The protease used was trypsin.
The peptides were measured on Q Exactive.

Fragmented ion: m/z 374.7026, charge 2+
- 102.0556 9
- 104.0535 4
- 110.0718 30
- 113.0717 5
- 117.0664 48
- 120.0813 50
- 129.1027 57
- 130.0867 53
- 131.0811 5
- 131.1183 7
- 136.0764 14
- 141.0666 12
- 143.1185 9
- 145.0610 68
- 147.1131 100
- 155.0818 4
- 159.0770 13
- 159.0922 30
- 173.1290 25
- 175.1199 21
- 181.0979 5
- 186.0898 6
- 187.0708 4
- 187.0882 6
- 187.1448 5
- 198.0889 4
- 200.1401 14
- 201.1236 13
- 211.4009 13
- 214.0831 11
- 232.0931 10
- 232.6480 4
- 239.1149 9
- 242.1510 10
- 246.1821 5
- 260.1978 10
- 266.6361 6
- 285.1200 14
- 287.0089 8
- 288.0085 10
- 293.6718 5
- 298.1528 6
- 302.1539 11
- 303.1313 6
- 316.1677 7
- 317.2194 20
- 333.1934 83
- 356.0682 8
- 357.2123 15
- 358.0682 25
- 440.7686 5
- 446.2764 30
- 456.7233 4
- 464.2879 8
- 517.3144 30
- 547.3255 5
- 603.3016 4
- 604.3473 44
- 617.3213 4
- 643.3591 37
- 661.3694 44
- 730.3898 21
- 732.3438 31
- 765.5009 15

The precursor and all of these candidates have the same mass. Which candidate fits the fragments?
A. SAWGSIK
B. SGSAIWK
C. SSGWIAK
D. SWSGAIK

Choose B, SGSAIWK.

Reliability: 99%
Peak annotations: 117.0664 [a2], 129.1027 [y1-H2O], 130.0867 [y1-NH3], 131.0811 [SA-CO internal], 141.0666 [SA-H2O internal], 145.0610 [b2], 147.1131 [y1], 159.0770 [SA internal], 159.0922 [imm. W], 214.0831 [b3-H2O], 232.0931 [b3], 285.1200 [b4-H2O], 293.6718 [y5-H2O 2+], 303.1313 [b4], 316.1677 [y2-NH3], 333.1934 [y2], 446.2764 [y3], 517.3144 [y4], 604.3473 [y5], 643.3591 [y6-H2O], 661.3694 [y6]